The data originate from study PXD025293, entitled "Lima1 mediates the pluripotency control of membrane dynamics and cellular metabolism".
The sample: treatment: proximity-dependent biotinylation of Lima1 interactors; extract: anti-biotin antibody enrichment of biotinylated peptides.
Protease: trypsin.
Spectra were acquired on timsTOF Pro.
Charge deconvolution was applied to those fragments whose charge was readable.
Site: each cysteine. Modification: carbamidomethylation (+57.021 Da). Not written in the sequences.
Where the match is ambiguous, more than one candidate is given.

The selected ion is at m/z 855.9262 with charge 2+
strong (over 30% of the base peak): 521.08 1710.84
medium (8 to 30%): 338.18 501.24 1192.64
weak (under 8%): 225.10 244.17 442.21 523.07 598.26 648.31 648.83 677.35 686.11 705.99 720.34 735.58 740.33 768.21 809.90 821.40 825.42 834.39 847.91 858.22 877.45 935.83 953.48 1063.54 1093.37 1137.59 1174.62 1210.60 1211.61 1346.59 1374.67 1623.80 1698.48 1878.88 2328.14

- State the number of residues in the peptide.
  It has 15 residues.

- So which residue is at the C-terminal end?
  K, lysine.

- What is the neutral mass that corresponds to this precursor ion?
  (m/z − 1.00728) × 2 = 1709.838 Da.

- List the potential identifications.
  1. SHIYFWSLEGGSLSK (prob. 99%)

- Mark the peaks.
  225.10 is b(2); 338.18 is b(3); 501.24 is b(4); 648.31 is b(5); 677.35 is y(7); 834.39 is b(6); 877.45 is y(9); 1063.54 is y(10); 1210.60 is y(11); 1346.59 is b(12)-H2O; 1623.80 is y(14); 1710.84 is p

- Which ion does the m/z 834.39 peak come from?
  Identity of m/z 834.39: b(6) - the first 6 residues (SHIYFW), charge 1+.

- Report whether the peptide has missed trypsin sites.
  Missed sites: 0.

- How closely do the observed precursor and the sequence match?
  -2.0 ppm, based on a calculated m/z of 855.9279.